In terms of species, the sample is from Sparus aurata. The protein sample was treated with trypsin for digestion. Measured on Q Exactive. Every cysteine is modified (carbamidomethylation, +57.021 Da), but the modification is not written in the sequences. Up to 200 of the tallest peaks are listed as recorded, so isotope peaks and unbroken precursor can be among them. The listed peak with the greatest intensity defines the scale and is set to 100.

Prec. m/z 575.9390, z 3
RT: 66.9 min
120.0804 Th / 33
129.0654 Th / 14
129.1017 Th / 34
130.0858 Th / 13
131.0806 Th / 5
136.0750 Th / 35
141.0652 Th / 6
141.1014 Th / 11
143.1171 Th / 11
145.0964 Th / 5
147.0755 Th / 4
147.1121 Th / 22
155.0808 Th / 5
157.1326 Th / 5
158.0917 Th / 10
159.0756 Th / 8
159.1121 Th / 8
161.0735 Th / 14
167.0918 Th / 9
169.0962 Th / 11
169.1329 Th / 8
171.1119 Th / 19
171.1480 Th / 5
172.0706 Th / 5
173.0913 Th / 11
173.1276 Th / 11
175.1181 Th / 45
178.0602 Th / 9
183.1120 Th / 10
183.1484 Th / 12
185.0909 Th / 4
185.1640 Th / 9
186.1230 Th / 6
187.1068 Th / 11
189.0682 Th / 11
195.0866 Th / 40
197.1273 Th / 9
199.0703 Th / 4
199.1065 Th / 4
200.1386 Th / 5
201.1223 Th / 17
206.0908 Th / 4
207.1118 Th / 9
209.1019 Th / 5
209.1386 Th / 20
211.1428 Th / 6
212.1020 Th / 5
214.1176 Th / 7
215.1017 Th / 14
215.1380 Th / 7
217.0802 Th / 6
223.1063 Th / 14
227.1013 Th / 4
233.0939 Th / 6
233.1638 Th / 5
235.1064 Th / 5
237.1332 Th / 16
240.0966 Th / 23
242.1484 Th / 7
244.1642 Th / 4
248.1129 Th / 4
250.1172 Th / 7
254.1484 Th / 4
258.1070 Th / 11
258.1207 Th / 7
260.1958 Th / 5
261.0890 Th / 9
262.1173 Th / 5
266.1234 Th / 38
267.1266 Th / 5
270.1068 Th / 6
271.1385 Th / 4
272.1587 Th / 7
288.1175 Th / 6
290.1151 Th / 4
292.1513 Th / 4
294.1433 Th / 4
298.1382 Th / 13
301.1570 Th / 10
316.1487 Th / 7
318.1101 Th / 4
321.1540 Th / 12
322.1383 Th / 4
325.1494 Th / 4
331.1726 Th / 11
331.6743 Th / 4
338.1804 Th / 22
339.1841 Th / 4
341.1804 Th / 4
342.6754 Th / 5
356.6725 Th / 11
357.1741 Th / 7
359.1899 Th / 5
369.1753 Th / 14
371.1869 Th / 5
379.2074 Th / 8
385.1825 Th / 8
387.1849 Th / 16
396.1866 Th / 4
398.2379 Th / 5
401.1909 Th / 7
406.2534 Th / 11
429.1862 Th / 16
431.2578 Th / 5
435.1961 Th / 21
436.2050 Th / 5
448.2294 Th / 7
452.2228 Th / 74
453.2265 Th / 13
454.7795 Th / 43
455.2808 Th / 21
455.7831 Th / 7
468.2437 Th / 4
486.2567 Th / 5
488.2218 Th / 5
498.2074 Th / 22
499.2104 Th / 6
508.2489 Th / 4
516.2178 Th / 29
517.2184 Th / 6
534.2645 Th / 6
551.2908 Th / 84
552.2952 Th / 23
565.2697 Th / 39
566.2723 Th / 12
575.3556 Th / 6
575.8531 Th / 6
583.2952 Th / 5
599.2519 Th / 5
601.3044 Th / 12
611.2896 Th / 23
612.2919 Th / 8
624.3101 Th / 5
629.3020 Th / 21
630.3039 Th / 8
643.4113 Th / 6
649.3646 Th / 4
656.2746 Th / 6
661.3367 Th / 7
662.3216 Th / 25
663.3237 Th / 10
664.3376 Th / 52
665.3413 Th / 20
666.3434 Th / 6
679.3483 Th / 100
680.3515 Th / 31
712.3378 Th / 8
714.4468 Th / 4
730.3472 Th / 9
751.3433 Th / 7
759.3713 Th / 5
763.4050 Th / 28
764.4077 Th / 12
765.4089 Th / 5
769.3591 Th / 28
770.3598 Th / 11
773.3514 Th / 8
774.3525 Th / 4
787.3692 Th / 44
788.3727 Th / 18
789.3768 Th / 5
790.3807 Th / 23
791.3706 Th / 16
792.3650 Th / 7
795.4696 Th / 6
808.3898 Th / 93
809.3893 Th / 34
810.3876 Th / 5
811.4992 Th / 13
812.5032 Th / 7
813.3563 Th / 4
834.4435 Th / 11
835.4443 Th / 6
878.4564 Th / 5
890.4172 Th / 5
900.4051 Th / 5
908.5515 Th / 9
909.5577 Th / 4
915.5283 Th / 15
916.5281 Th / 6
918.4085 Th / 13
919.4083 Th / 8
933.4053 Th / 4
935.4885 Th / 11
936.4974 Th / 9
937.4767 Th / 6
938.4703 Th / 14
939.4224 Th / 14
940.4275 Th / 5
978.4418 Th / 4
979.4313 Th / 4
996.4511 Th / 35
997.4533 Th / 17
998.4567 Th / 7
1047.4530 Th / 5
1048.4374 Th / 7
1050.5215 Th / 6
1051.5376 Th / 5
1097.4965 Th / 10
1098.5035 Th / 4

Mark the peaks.
mz,ion
175.12,y1 +R
338.18,y2 +Y
452.22,y3 +N
551.29,y4 +V
679.35,y5 +Q
808.39,y6 +E
939.42,y7 +M
996.45,y8 +G
1097.50,y9 +T
195.09,b2 +GH
266.12,b3 +A
429.19,b4 +Y
516.22,b5 +S
629.30,b6 +I
730.35,b7 +T
787.37,b8 +G
918.41,b9 +M
1047.45,b10 +E
158.09,y1-NH3
321.15,y2-NH3
435.20,y3-NH3
534.26,y4-NH3
662.32,y5-NH3
790.38,y6-H2O
791.37,y6-NH3
396.19,y6-NH3(2+)
978.44,y8-H2O
979.43,y8-NH3
248.11,b3-H2O
206.09,b4-H2O(2+)
498.21,b5-H2O
611.29,b6-H2O
712.34,b7-H2O
356.67,b7-H2O(2+)
769.36,b8-H2O
385.18,b8-H2O(2+)
900.41,b9-H2O
167.09,a2
401.19,a4
488.22,a5
601.30,a6
759.37,a8
890.42,a9
131.08,int(TG-CO)
141.07,int(TG-H2O)
159.08,int(TG)
161.07,int(GM-CO)
173.13,int(SI-CO)
183.11,int(SI-H2O)
186.12,int(VN-CO)
189.07,int(GM)
197.13,int(IT-H2O)
201.12,int(SI)
207.11,int(AY-CO)
209.10,int(HA)
214.12,int(VN)
215.14,int(IT)
233.09,int(ME-CO)
235.11,int(AY)
240.10,int(EQ-H2O)
254.15,int(ITG-H2O)
258.11,int(EQ)
261.09,int(ME)
272.16,int(ITG)
290.12,int(TGM)
318.11,int(GME)
322.14,int(AYS)
357.17,int(EQV)
359.19,int(SITG)
136.08,Y immonium
267.13,b3 isotope
339.18,y2 isotope
453.23,y3 isotope
499.21,b5-H2O isotope
517.22,b5 isotope
552.30,y4 isotope
612.29,b6-H2O isotope
630.30,b6 isotope
663.32,y5-NH3 isotope
680.35,y5 isotope
770.36,b8-H2O isotope
788.37,b8 isotope
789.38,b8 2nd isotope
809.39,y6 isotope
810.39,y6 2nd isotope
919.41,b9 isotope
940.43,y7 isotope
997.45,y8 isotope
998.46,y8 2nd isotope
1098.50,y9 isotope

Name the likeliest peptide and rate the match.
GHAYSITGMEQVNYR
Certainty: high, 99%

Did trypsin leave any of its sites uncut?
Missed sites: 0.

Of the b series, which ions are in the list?
b2, b3, b4, b5, b6, b7, b8, b9 and b10.